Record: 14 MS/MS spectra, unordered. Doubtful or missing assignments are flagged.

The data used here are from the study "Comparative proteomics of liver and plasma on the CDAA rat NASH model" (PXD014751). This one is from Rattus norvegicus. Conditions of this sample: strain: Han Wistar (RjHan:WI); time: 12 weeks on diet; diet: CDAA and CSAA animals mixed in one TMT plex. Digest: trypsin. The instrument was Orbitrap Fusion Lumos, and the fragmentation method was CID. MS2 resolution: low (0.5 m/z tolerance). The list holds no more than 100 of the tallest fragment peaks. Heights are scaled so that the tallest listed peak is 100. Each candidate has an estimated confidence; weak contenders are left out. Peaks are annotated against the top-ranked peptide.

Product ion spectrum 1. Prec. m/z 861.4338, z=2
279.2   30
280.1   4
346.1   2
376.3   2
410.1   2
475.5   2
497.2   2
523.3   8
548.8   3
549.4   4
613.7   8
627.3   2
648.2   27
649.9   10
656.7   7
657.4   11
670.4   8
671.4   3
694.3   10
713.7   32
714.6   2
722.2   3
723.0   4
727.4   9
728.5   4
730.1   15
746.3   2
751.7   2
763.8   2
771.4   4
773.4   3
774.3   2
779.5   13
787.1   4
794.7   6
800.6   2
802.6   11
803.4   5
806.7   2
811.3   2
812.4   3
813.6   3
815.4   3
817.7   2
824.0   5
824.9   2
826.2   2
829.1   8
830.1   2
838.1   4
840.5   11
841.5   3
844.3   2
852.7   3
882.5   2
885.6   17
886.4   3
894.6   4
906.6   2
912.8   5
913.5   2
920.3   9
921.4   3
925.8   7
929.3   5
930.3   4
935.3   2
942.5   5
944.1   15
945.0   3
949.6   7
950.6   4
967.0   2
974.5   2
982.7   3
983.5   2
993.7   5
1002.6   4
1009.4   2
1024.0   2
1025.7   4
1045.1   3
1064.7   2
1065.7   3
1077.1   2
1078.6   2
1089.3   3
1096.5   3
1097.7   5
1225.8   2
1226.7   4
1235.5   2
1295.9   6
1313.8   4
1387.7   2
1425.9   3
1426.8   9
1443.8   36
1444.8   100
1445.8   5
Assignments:
279.2	y2 +PY
497.2	y4 +SM
773.4	y6 +FE
920.3	y7 +F
802.6	b6
949.6	b7 +F
1225.8	b9 +FE
1443.8	b11 +SM
1078.6	b8-18
774.3	y6 13C
803.4	b6 13C
921.4	y7 13C
950.6	b7 13C
Best candidate: [TMT6plex]-ISATSIFFESMPY
How sure: 80%
Alternatives: another sequence or form (20%)

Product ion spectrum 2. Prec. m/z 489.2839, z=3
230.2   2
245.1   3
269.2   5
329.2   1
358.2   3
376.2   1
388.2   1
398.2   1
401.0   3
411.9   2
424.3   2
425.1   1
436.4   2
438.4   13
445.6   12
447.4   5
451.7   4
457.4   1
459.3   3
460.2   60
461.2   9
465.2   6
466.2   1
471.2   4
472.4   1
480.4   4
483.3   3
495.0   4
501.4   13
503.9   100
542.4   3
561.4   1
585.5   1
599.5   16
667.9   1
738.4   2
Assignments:
269.2	y2 +HL
465.2	y4 +PV
503.9	y7^2 +PSK[TMT6plex]
460.2	b2 +[TMT6plex]-DD
501.4	b5^2 +PSK[TMT6plex]
599.5	b7^2 +PV
445.6	b8^3 +H
495.0	y7-18^2
461.2	b2 13C
466.2	y4 13C
Best candidate: [TMT6plex]-DDPSK[TMT6plex]PVHL
How sure: 99%
Intensity explained: 76%
From protein: Large ribosomal subunit protein uL3 (Rpl3, P21531)
Position in protein: 35-43

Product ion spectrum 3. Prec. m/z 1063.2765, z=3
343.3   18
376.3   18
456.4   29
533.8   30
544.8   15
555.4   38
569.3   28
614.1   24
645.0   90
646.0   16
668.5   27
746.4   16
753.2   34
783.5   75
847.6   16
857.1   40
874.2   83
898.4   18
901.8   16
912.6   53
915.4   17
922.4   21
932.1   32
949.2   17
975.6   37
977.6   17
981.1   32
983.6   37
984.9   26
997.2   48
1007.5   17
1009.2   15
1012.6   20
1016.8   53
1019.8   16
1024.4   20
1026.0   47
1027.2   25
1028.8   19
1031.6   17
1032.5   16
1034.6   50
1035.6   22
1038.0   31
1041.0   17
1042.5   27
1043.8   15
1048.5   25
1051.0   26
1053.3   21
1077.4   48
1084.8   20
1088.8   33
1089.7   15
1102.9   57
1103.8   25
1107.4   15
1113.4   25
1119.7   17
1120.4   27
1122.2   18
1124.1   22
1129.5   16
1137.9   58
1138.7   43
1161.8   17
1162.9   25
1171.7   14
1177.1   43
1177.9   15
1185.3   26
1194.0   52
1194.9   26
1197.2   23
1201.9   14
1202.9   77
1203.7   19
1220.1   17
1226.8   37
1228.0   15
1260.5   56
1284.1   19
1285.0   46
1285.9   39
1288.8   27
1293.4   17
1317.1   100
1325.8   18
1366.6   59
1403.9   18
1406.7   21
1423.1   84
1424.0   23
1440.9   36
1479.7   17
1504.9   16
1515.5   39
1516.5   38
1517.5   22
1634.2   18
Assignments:
376.3	y1 +K[TMT6plex]
746.4	y4 +TIR
847.6	y5 +T
975.6	y6 +Q
1088.8	y7 +I
1201.9	y8 +L
1288.8	y9 +S
645.0	y9^2
1403.9	y10 +D
1504.9	y11 +T
874.2	y13^2 +LE
981.1	y15^2 +VD
1016.8	y16^2 +A
1102.9	y18^2 +TA
1202.9	y20^2 +EA
1260.5	y21^2 +D
1317.1	y22^2 +L
1366.6	y23^2 +V
1423.1	y24^2 +L
949.2	y24^3
343.3	b1 +[TMT6plex]-I
456.4	b2 +L
555.4	b3 +V
668.5	b4 +L
783.5	b5 +D
912.6	b6 +E
983.6	b7 +A
1084.8	b8 +T
1226.8	b10 +AA
1325.8	b11 +V
1440.9	b12 +D
1406.7	b24^2
1161.8	b20-18^2
1089.7	y7 13C
Best candidate: [TMT6plex]-ILVLDEATAAVDLETDSLIQTTIRK[TMT6plex] selected as M+1
How sure: 99%
Intensity explained: 44%

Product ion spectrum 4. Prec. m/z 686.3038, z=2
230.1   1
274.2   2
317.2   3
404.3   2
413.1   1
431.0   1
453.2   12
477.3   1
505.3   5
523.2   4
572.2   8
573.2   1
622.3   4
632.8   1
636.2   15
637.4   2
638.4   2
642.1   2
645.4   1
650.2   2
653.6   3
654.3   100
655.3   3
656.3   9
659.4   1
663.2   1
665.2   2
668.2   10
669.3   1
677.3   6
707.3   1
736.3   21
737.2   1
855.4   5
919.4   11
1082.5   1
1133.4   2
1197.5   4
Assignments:
453.2	y3 +YDR
665.2	y5 +PD
736.3	y6 +A
317.2	b1 +[TMT6plex]-S
636.2	b4 +M[Oxidation]GD
707.3	b5 +A
919.4	b7 +PD
1082.5	b8 +Y
1197.5	b9 +D
677.3	parent-18^2
637.4	b4 13C
737.2	y6 13C
Best candidate: [TMT6plex]-SM[Oxidation]GDAPDYDR
How sure: 99%
Intensity explained: 31%

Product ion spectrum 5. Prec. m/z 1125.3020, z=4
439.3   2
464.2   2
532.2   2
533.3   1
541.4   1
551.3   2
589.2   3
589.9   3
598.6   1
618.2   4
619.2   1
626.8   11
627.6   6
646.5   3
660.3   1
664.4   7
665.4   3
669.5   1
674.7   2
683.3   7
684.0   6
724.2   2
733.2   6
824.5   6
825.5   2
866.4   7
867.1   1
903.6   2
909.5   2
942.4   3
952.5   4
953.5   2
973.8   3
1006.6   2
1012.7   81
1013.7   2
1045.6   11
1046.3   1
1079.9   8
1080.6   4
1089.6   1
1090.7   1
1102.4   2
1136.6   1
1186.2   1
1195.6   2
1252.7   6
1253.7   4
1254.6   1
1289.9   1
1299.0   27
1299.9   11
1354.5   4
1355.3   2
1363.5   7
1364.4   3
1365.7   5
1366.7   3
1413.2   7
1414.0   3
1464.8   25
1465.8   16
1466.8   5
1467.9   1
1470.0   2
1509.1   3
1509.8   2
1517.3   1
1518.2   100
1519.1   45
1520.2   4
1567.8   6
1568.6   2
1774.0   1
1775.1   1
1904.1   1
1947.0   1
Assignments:
1079.9	y16^2
1299.0	y20^2
866.4	y20^3
942.4	y22^3 +VE
1518.2	y24^2 +PI
1045.6	y25^3 +V
664.4	b4
824.5	b5 +C[Carbamidomethyl]
952.5	b6 +Q
1080.6	b7 +Q
1195.6	b8 +N[Deamidated]
1252.7	b9 +G
626.8	b9^2
1365.7	b10 +L
1464.8	b11 +V
646.5	b4-18
665.4	b4 13C
825.5	b5 13C
953.5	b6 13C
1253.7	b9 13C
1366.7	b10 13C
1465.8	b11 13C
Best candidate: [TMT6plex]-YASIC[Carbamidomethyl]QQN[Deamidated]GLVPIVEPEVLPDGDHDLEHC[Carbamidomethyl]QYVSEK[TMT6plex]
How sure: 60%
Alternatives: [TMT6plex]-YASIC[Carbamidomethyl]QQNGLVPIVEPEVLPDGDHDLEHC[Carbamidomethyl]Q[Deamidated]YVSEK[TMT6plex] (20%); another sequence or form (20%)
The peaks do not settle the modification site.

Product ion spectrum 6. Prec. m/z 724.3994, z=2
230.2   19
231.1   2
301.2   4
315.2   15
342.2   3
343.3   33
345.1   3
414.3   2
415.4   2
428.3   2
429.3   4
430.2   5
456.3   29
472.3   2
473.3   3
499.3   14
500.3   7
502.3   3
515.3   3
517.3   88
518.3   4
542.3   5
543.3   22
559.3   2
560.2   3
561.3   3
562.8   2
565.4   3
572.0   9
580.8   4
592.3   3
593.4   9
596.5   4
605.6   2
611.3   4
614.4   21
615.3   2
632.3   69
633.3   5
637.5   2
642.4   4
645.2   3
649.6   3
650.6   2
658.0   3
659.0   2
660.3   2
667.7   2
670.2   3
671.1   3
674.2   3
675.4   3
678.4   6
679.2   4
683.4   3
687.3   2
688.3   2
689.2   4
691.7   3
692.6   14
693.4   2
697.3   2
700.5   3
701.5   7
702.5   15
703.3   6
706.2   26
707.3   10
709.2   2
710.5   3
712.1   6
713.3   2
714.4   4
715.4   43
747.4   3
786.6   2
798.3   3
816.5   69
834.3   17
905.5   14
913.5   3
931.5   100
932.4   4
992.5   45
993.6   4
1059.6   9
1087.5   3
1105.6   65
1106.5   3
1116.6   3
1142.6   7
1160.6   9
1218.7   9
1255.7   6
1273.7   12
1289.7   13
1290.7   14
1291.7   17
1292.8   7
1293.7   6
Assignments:
517.3	y4
632.3	y5 +D
747.4	y6 +D
834.3	y7 +S
905.5	y8 +A
992.5	y9 +S
1105.6	y10 +L
343.3	b1 +[TMT6plex]-I
456.3	b2 +L
543.3	b3 +S
614.4	b4 +A
701.5	b5 +S
816.5	b6 +D
931.5	b7 +D
1059.6	b8 +Q
1160.6	b9 +T
1273.7	b10 +I
499.3	y4-18
1087.5	y10-18
596.5	b4-18
683.4	b5-18
913.5	b7-18
1142.6	b9-18
1255.7	b10-18
315.2	a1
428.3	a2
515.3	a3
715.4	parent-18^2
518.3	y4 13C
633.3	y5 13C
932.4	b7 13C
993.6	y9 13C
1106.5	y10 13C
Best candidate: [TMT6plex]-ILSASDDQTIR
How sure: 99%
Intensity explained: 68%
From protein: Coatomer subunit alpha (Copa, G3V6T1)
Position in protein: 111-121

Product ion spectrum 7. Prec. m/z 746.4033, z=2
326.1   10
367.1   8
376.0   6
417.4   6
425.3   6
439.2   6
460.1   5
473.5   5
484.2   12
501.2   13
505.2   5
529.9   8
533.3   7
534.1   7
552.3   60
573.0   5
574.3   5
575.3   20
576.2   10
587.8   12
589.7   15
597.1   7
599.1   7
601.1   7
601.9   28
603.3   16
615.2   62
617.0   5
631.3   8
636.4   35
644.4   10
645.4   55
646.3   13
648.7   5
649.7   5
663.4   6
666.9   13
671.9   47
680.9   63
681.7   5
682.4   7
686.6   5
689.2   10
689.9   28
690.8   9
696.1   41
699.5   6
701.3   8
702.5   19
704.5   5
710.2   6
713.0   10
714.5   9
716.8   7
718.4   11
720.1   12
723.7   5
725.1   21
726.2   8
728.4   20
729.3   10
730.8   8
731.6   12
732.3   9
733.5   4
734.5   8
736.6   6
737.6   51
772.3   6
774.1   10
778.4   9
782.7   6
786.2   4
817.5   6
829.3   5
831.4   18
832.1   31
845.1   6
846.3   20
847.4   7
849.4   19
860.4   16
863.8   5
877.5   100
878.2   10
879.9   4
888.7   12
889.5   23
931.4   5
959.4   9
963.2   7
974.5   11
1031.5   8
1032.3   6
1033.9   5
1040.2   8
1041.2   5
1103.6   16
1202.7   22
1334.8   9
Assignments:
714.5	y7
877.5	y8 +Y
501.2	b2 +[TMT6plex]-RD
778.4	b4 +NY
974.5	b6 +VP
1103.6	b7 +E
552.3	b7^2
1202.7	b8 +V
645.4	b9^2 +S
680.9	b10^2 +A
484.2	b2-17
860.4	b5-17
615.2	y6 or b3
737.6	parent-18^2
Best candidate: [TMT6plex]-RDNYVPEVSAL
How sure: 99%
Intensity explained: 35%

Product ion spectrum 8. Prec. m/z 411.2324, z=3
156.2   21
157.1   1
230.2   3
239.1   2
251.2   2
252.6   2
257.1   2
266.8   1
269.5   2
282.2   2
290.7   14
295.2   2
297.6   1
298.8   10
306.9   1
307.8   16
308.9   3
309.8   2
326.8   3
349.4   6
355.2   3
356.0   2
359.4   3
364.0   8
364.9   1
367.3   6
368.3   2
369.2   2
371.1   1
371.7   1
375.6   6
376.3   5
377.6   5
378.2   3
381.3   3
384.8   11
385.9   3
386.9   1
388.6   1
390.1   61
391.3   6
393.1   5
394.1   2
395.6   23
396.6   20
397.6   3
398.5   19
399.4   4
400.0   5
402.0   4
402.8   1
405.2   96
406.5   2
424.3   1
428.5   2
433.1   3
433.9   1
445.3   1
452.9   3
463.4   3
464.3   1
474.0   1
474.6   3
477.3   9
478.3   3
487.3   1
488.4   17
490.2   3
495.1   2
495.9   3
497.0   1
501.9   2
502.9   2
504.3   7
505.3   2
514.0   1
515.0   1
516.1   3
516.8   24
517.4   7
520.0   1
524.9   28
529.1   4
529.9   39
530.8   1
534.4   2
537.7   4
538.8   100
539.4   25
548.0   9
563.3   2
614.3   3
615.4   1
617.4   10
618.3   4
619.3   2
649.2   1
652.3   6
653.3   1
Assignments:
156.2	y1 +H
652.3	y7
367.3	b1 +[TMT6plex]-H
290.7	b3^2 +GR
488.4	b8^2
538.8	b9^2 +T
529.9	b9-18^2
368.3	b1 13C
653.3	y7 13C
Best candidate: [TMT6plex]-HGRPGIGATH
How sure: 98%
Intensity explained: 27%
From protein: Small ribosomal subunit protein uS19 (Rps15, P62845)
Position in protein: 128-137

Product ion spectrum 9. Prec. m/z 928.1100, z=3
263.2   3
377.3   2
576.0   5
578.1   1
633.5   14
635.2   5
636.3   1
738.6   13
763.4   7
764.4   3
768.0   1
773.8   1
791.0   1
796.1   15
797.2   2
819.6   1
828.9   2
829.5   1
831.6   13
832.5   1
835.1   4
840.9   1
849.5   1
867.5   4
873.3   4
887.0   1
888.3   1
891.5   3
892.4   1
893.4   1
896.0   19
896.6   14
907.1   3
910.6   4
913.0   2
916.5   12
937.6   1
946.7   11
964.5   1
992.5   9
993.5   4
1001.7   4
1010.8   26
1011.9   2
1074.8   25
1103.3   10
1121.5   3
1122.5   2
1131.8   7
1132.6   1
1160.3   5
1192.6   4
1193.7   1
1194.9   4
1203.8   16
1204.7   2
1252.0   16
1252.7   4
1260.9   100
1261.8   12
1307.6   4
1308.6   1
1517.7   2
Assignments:
263.2	y2 +PF
635.2	y7
763.4	y8 +Q
891.5	y9 +Q
992.5	y10 +T
1121.5	y11 +E
1192.6	y12 +A
1307.6	y13 +D
1517.7	y15 +PL
576.0	b6^2
633.5	b7^2 +D
738.6	b9^2 +PL
796.1	b10^2 +D
831.6	b11^2 +A
896.0	b12^2 +E
1010.8	b14^2 +TQ
1074.8	b15^2 +Q
1103.3	b16^2 +G
1131.8	b17^2 +G
1160.3	b18^2 +G
1203.8	b19^2 +S
1260.9	b20^2 +N
873.3	y9-18
1001.7	b14-18^2
946.7	b13^2 or b4-18
1252.0	b20-18^2 or b20-17^2
636.3	y7 13C
764.4	y8 13C
892.4	y9 13C
993.5	y10 13C
1122.5	y11 13C
1193.7	y12 13C
1308.6	y13 13C
Best candidate: [TMT6plex]-K[TMT6plex]FDDGEDPLDAETQQGGGSNPF
How sure: 99%
Intensity explained: 80%
From protein: DnaJ homolog subfamily C member 3 (Dnajc3, Q9R0T3)
Position in protein: 457-478

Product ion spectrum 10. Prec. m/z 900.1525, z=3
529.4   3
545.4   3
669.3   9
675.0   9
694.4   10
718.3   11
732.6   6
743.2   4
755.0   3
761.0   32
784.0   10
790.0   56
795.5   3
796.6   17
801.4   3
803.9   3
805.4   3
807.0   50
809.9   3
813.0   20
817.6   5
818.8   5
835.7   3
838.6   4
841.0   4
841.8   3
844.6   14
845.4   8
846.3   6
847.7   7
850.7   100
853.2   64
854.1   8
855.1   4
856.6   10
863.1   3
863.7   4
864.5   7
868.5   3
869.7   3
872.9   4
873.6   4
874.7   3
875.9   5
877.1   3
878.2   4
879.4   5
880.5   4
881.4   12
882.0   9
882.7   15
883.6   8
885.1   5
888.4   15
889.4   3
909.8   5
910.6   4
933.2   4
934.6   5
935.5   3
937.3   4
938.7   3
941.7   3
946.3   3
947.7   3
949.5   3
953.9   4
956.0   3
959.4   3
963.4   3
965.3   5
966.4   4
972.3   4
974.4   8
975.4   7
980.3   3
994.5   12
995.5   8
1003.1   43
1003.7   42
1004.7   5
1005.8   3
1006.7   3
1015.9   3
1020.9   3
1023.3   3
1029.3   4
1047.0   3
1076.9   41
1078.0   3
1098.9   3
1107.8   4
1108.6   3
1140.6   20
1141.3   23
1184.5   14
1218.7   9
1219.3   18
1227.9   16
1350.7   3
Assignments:
694.4	y6
994.5	y9 +GGW
1350.7	y12 +DQL
805.4	b5
934.6	b6 +E
675.0	b8^2 +GK[TMT6plex]
796.6	b10^2 +DQ
853.2	b11^2 +L
881.4	b12^2 +G
1003.1	b14^2 +GW
1076.9	b15^2 +F
1140.6	b16^2 +Q
1184.5	b17^2 +S
1227.9	b18^2 +S
1218.7	b18-18^2 or y11-17
935.5	b6 13C
995.5	y9 13C
Best candidate: [TMT6plex]-ADLYLEGK[TMT6plex]DQLGGWFQSSLL
How sure: 99%
Intensity explained: 29%
From protein: Isoleucine--tRNA ligase, mitochondrial (Iars2, A0A0G2K261)
Position in protein: 618-637

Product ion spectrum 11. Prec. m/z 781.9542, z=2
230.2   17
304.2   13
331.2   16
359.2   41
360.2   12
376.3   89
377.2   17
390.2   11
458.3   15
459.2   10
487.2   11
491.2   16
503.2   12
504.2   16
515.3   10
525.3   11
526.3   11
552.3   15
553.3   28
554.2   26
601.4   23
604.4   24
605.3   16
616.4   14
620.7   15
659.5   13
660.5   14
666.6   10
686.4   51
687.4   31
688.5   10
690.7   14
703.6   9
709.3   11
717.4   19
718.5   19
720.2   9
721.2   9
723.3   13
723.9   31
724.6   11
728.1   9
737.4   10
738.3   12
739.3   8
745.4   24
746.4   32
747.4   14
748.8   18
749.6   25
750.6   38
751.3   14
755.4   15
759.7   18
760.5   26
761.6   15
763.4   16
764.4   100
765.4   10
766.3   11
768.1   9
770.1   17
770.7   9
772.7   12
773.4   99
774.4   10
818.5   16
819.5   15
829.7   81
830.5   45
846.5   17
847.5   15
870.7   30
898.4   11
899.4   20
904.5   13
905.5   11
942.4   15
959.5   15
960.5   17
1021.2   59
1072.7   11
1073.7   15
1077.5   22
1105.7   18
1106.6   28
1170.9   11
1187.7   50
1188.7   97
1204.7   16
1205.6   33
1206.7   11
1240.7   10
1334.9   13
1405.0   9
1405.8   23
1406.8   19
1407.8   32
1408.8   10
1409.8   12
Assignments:
376.3	y1 +K[TMT6plex]
491.2	y2 +D
604.4	y3 +I
717.4	y4 +I
818.5	y5 +T
1105.7	y8 +GTE
1204.7	y9 +V
359.2	b1 +[TMT6plex]-E
458.3	b2 +V
515.3	b3 +G
616.4	b4 +T
745.4	b5 +E
846.5	b6 +T
959.5	b7 +I
1072.7	b8 +I
1187.7	b9 +D
331.2	a1
773.4	parent-18^2
360.2	b1 13C
377.2	y1 13C
Best candidate: [TMT6plex]-EVGTETIIDK[TMT6plex]
How sure: 99%
Intensity explained: 25%

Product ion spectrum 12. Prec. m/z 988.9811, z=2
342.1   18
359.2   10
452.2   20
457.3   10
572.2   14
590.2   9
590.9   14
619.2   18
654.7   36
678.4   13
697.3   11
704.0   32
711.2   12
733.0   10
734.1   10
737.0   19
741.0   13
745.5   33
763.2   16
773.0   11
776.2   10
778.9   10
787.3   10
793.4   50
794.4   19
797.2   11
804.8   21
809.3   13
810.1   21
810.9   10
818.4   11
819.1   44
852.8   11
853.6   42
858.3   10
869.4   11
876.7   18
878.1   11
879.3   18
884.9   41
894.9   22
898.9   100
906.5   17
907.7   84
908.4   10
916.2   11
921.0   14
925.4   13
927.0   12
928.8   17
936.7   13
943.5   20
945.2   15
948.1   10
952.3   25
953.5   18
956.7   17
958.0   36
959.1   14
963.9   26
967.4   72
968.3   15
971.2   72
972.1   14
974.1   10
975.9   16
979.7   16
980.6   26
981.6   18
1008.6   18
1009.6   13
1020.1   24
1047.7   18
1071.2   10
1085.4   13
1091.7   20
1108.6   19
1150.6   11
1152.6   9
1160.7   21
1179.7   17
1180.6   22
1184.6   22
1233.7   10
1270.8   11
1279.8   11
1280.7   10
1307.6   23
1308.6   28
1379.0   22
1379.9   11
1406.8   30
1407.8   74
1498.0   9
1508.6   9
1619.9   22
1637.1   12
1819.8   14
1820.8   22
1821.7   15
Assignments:
342.1	y2 +C[Carbamidomethyl]Y
869.4	y8
1184.6	y11 +LTT
359.2	b1 +[TMT6plex]-E
678.4	b3 +YR
793.4	b4 +D
906.5	b5 +L
1108.6	b7 +TT
1179.7	b8 +A
1307.6	b10 +GA
654.7	b10^2
1406.8	b11 +V
704.0	b11^2
898.9	b14^2 +TQC[Carbamidomethyl]
452.2	y3-18
794.4	b4 13C
Best candidate: [TMT6plex]-EYRDLTTAGAVTQC[Carbamidomethyl]Y
How sure: 99%
Intensity explained: 21%

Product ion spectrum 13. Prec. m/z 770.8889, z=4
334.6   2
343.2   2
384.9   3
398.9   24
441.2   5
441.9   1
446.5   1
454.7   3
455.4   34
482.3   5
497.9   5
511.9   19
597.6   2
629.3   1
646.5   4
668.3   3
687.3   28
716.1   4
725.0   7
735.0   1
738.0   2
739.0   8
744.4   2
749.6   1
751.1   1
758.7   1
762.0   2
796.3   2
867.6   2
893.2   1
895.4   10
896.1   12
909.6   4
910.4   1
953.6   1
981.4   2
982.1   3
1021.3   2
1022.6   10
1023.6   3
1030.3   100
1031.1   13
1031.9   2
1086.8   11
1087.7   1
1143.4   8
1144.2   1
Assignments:
716.1	y13^2
895.4	y16^2 +PFD
597.6	y16^3
981.4	y18^2 +GD
1030.3	y19^2 +P
687.3	y19^3
1086.8	y20^2 +L
725.0	y20^3
1143.4	y21^2 +I
482.3	b2 +[TMT6plex]-DH
668.3	b3 +W
796.3	b4 +Q
398.9	b4^2
909.6	b5 +I
455.4	b5^2
1022.6	b6 +L
511.9	b6^2
646.5	b9^2 +PGD
910.4	b5 13C
1023.6	b6 13C
Best candidate: [TMT6plex]-DHWQILPGDPFDNSSRPSQVVAETR
How sure: 90%
Intensity explained: 78%

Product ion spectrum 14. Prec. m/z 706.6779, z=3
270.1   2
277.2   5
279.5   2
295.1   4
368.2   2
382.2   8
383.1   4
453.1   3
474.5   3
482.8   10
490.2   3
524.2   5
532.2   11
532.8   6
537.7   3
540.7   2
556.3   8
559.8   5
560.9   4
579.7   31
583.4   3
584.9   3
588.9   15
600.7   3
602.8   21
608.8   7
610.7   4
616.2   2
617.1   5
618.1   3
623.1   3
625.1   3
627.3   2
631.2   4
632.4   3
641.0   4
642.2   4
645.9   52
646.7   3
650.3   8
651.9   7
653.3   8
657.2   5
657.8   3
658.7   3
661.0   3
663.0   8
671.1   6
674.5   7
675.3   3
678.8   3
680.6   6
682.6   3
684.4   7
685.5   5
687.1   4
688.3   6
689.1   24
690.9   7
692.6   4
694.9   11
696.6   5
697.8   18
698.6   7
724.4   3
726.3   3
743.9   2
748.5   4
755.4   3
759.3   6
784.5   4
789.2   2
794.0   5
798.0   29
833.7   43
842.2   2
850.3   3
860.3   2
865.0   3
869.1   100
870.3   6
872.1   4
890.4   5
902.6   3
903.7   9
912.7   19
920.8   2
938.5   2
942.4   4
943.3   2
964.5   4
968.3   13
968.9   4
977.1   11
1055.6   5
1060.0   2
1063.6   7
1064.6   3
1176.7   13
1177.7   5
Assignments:
295.1	y2 +EF
382.2	y3 +S
453.1	y4 +A
524.2	y5 +A
942.4	y9
1055.6	y10 +I
964.5	b7
482.8	b7^2
1063.6	b8 +V
1176.7	b9 +I
588.9	b9^2
798.0	b13^2
833.7	b14^2 +A
869.1	b15^2 +A
912.7	b16^2 +S
977.1	b17^2 +E
579.7	b9-18^2
903.7	b16-18^2
968.3	b17-18^2
943.3	y9 13C
1064.6	b8 13C
1177.7	b9 13C
Best candidate: [TMT6plex]-AGYTDQVVIGM[Oxidation]DVAASEF
How sure: 90%
Intensity explained: 44%